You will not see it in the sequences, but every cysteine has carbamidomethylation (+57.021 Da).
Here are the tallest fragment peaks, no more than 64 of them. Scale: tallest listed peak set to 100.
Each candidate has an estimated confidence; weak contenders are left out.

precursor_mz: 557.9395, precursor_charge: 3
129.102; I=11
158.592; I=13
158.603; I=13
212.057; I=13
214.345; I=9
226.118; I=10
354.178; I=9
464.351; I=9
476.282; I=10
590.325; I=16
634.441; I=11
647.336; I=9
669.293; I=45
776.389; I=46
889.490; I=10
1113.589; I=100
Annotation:
476.282,y4
590.325,y5 +N
776.389,y7 +GE
669.293,b6
Candidate: HNTSTQLNGENSTLR 0.90
PTMs: none; Calculated monoisotopic mass: 1670.7972 Da; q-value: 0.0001; Species: Escherichia coli; Order not shown by the fragments: H1-Q6, L7-N8, G9-E10, S12-R15

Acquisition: Species of origin: Escherichia coli. Sample conditions: strain: chi1488 (minicell-producing); material: minicells (cell poles); extract: anti-GFP pull-down of MS2-GFP-bound RNA, on-bead tryptic digest. Proteolytic enzyme: trypsin. Instrument = Q Exactive Plus. Multiply charged fragments may be listed at their singly charged m/z, since the data were charge-deconvoluted.